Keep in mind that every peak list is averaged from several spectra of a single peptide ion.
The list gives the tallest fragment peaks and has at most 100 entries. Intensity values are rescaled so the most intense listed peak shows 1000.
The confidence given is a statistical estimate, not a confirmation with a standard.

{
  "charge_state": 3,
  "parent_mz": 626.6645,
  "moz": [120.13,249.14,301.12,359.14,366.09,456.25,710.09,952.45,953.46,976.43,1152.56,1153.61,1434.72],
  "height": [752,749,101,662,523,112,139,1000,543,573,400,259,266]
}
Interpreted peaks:
  952.45 y8+
  1152.56 y10+ +TV
  1434.72 y14+
  120.13 imm. F
  953.46 y8+ iso1
  1153.61 y10+ iso1
First choice: ALC(+57.02)VPGGATVFSNTDLKK (possible, 60%) / other (possible, 40%)

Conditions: The material is from Zea mays. Fragmentation type: HCD. Fragments were measured at unit resolution, so match them within 0.5 m/z.